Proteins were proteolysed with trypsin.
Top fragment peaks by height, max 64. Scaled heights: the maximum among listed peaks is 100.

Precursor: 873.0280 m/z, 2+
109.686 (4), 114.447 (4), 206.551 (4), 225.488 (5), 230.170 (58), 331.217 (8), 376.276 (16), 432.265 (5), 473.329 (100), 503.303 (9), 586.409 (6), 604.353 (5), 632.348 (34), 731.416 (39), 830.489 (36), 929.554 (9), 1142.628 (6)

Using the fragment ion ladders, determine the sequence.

Precursor m/z 873.0280 at 2+ works out to 1744.041 Da neutral mass.

The y series goes from the C-terminus, and its starting value is water plus a proton (19.018):
y1 376.276: +357.258 = K(+229.16)
y2 473.329: +97.053 = P
y3 586.409: +113.080 = L/I
How far from the last y ion to MH+? 1158.64 = an unread stretch

b series from the N-terminal end, starting value H+ (1.007):
b1 331.217: +330.210 = T with the terminal +229.16
b2 432.265: +101.048 = T
b3 503.303: +71.038 = A
b4 632.348: +129.045 = E
b5 731.416: +99.068 = V
b6 830.489: +99.073 = V
b7 929.554: +99.065 = V

The complement of y 586.409 lies 230.09 from b 929.554: a gap that fits E + T, or M + V (order open)

From these steps alone: [TMT6plex]-TTAEVVV[gap 230.09]LPK[TMT6plex]. L stands for leucine or isoleucine, which have the same mass.

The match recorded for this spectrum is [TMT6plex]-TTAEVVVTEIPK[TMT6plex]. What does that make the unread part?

The gap of 230.09 is TE, calculated 230.090.
The peptide's calculated mass is 1744.039 Da.

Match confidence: 99%
Fragment assignments: tag ion (230.170); b1+ (331.217); y1+ (376.276); b2+ (432.265); y2+ (473.329); b3+ (503.303); y3+ (586.409); a4+ (604.353); b4+ (632.348); b5+ (731.416); b6+ (830.489); b7+ (929.554)